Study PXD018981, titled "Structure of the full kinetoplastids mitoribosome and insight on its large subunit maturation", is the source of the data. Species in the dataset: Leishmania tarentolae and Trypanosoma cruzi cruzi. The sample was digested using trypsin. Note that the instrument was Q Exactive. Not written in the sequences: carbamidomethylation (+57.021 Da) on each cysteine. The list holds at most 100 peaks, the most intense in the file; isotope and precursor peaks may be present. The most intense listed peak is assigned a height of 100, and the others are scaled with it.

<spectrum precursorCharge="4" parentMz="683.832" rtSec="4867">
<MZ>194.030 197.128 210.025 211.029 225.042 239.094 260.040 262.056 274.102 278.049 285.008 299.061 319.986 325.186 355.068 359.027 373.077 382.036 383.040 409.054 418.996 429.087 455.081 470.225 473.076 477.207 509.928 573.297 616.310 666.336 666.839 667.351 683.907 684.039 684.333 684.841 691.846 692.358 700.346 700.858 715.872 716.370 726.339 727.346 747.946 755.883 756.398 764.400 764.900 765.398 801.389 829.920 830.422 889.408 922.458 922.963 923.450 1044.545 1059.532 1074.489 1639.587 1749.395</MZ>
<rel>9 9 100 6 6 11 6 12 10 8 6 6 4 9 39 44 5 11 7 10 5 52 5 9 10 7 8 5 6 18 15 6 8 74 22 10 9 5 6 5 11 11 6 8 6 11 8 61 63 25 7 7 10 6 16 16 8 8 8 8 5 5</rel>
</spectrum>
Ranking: {"SGEPVQQYGQMPVWTGPHRQHANK": "90%"}
PTMs: none | Molecular formula: C119H178N38O35S | Monoisotopic mass: 2731.3038 Da | Share of listed intensity explained: 38% | Observed mass: 2731.299 Da | Order not shown by the fragments: S1-E3, P4-V5, G9-Q10, G16-K24
Annotation:
- b3, 274.102
- int(PVQ), 325.186
- b5, 470.225
- int(QQYG), 477.207
- y13 3+, 509.928
- y10 2+, 573.297
- int(PVQQY), 616.310
- y11 2+, 666.336
- y11 2+ isotope, 666.839
- y12 2+, 715.872
- y12 2+ isotope, 716.370
- b7, 726.339
- y13-NH3 2+, 755.883
- y13 2+, 764.400
- y13 2+ isotope, 764.900
- y13 2+ 2nd isotope, 765.398
- y14 2+, 829.920
- y14 2+ isotope, 830.422
- b8, 889.408
- y16 2+, 922.458
- y16 2+ isotope, 922.963
- y9, 1044.545
- b10, 1074.489